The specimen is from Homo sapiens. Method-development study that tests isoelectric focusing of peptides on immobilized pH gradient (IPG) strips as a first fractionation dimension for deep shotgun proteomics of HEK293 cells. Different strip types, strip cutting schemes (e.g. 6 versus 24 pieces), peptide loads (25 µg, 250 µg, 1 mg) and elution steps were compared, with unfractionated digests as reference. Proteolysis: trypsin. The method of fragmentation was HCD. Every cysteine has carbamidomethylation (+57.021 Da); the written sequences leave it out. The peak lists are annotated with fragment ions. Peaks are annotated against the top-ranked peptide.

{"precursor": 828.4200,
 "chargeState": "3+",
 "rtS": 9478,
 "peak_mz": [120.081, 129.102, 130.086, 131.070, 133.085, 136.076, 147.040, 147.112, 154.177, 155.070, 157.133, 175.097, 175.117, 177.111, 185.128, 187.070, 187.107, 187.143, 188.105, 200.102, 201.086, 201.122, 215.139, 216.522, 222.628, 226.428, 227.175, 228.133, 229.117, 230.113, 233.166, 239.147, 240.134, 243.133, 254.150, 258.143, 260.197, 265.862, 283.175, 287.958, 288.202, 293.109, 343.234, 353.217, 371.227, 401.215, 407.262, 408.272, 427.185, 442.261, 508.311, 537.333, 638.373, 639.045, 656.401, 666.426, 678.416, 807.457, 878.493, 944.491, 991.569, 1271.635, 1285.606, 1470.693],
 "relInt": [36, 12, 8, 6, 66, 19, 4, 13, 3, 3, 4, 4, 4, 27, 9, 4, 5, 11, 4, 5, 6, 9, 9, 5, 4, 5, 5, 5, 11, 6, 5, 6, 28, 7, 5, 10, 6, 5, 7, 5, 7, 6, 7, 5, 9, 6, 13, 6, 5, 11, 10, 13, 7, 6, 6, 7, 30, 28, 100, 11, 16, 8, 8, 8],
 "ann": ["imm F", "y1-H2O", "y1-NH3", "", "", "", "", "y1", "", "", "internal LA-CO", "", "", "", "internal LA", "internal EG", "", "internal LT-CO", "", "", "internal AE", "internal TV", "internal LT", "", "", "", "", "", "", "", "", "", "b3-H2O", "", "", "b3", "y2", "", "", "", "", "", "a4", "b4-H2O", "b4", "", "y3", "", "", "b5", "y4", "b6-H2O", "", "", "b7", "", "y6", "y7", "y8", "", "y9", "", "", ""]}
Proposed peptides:
#1 GTVLALTENN[Deamidated]FDDTIAEGITFIK | toss-up
#2 GTVLALTEN[Deamidated]NFDDTIAEGITFIK | toss-up
Species: Homo sapiens